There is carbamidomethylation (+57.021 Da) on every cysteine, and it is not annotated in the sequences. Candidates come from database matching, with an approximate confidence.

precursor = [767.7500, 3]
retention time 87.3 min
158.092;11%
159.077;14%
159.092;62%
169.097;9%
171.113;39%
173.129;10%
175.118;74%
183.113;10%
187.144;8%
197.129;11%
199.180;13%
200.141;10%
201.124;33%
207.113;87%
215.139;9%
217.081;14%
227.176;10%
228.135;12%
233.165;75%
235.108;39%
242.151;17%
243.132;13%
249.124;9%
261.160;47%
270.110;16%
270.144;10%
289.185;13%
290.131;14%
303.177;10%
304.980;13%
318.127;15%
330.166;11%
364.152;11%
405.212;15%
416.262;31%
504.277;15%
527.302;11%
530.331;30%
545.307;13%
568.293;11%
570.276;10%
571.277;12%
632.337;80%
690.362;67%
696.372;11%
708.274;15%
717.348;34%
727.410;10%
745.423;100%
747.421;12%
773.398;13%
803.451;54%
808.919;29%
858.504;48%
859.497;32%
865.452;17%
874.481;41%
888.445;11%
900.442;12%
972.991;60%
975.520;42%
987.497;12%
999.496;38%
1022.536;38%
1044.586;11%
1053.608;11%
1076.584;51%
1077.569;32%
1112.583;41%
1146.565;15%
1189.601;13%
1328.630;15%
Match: MWVKPEEVLLTTALWVTER, high, 99%
Theoretical neutral mass: 2300.2239 Da
Error: +1.9 ppm
Bond coverage: 12 of 18
Precursor neutral mass: 2300.228 Da
Order taken from the database: M1-W2, V3-E7, T17-E18
Fragment assignments:
158.092 y_1-NH3
159.092 imm. W
175.118 y_1
290.131 a_2
318.127 b_2
330.166 internal VTE
405.212 y_3
504.277 y_4
690.362 y_5
803.451 y_6
874.481 y_7
900.442 b_7
975.520 y_8
999.496 b_8
1076.584 y_9
1112.583 b_9

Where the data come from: Sample: Dreissena polymorpha. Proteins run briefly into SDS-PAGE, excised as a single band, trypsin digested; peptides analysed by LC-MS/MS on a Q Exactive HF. The digesting enzyme was trypsin.